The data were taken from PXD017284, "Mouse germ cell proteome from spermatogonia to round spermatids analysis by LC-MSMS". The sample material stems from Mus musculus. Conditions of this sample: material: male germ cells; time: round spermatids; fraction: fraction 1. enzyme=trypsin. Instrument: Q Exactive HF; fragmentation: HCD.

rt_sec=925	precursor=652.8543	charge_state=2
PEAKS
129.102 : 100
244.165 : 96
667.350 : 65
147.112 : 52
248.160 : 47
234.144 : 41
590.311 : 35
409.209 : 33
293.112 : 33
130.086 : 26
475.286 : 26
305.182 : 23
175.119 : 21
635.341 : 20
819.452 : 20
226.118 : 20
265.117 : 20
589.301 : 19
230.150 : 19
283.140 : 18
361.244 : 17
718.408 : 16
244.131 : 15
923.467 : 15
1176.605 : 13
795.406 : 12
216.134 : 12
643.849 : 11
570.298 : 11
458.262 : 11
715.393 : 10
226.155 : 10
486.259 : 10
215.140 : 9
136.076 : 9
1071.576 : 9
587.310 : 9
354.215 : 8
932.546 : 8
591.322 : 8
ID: KDELTKN[+0.9840]GIASK
Reliability: 99%
Mods: deamidation on N7
Chemical formula: C55H97N15O21
Theoretical neutral mass: 1303.6983 Da
Bond coverage: 10 of 11
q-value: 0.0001
Protein: Ankyrin repeat, SAM and basic leucine zipper domain-containing protein 1 (Asz1, Q8VD46)
Species: Mus musculus
Measured neutral mass: 1303.694 Da
Residues the ladder does not order: G8-I9
Identified fragments: {"147.112": "y(1)", "234.144": "y(2)", "305.182": "y(3)", "475.286": "y(5)", "590.311": "y(6)", "718.408": "y(7)", "819.452": "y(8)", "932.546": "y(9)", "1176.605": "y(11)", "244.131": "b(2)", "486.259": "b(4)", "587.310": "b(5)", "715.393": "b(6)", "1071.576": "b(10)", "129.102": "y(1)-H2O", "130.086": "y(1)-NH3", "458.262": "y(5)-NH3", "226.118": "b(2)-H2O", "216.134": "a(2)", "643.849": "precursor-H2O^2+"}